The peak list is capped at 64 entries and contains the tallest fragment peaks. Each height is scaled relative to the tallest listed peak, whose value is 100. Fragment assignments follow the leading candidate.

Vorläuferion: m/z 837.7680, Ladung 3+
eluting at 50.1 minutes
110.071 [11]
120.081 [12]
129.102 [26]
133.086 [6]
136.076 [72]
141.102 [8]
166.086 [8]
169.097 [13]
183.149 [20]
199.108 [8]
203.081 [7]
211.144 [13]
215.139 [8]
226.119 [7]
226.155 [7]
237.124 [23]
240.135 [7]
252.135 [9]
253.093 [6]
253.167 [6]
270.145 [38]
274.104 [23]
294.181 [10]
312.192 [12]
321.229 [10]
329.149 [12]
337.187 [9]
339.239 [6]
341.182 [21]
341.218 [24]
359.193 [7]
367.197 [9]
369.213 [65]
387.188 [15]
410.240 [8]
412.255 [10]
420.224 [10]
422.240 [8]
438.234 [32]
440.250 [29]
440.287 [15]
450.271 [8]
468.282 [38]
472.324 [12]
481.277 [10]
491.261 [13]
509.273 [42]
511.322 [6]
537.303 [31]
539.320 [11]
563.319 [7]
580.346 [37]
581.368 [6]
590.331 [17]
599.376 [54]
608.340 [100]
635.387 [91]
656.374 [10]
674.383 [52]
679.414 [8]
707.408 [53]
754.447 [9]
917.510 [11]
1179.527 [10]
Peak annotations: y1 = 166.09 | y2 = 329.15 | b2 = 226.16 | b3 = 339.24 | b4 = 440.29 | b7 = 754.45 | b8 = 917.51 | b3-H2O = 321.23 | b6-NH3 2+ = 312.19 | b7-NH3 2+ = 369.21 | immonium H = 110.07 | immonium F = 120.08 | immonium Y = 136.08
Top candidate: KPLTLSNYQTNKAKHDELTYF (90%)
Chemical formula: C114H175N29O35
Calculated monoisotopic mass: 2510.2805 Da
Error: +0.6 ppm
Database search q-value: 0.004
Source protein: Cystatin-B (CSTB, P04080)
Position in protein: 78-98
Order not fixed by the main ion series: K1-P2, L5-N7, Q9-T19

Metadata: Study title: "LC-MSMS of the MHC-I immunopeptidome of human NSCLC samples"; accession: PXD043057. Species: Homo sapiens. Recorded for this sample: material: lung tumor tissue; clinical group: non-small cell lung carcinoma; extract: MHC class I immunoprecipitation (W6/32), eluted peptides. The experiment did not involve protease digestion of the sample. What were the spectra measured on? orbitrap.